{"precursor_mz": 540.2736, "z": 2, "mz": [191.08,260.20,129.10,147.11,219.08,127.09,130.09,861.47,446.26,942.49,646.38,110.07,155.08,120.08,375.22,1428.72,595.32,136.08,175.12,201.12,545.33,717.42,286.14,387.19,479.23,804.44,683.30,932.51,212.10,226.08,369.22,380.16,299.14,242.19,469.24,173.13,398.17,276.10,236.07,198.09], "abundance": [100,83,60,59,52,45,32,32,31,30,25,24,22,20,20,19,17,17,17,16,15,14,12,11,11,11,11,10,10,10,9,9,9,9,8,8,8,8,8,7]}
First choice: M(ox)AGSATVADLK
P(correct): 99%
Mods: oxidation on M1; Calculated monoisotopic mass: 1078.5329 Da; Precursor error: -0.2 ppm; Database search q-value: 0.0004; Measured neutral mass: 1078.533 Da; Order taken from the database: none
Matched peaks: 147.11 [y1] | 260.20 [y2] | 375.22 [y3] | 446.26 [y4] | 545.33 [y5] | 646.38 [y6] | 717.42 [y7] | 804.44 [y8] | 861.47 [y9] | 932.51 [y10] | 219.08 [b2] | 276.10 [b3] | 129.10 [y1-H2O] | 130.09 [y1-NH3] | 242.19 [y2-H2O] | 155.08 [b2-CH4SO] | 212.10 [b3-CH4SO] | 299.14 [b4-CH4SO] | 191.08 [a2] | 173.13 [int TV-CO] | 201.12 [int TV] | 286.14 [int VAD] | 387.19 [int TVAD]

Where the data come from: Species listed for the study: Spodoptera frugiperda and Trichoplusia ni. Experimental condition: strain: Sf21; material: cells; extract: tryptic peptides, high pH reversed-phase prefractionated; method: MaxQuant Andromeda peak list, HCD FTMS. Proteolysis was carried out with trypsin. Fragments with a clear isotope pattern were recalculated as singly charged ions.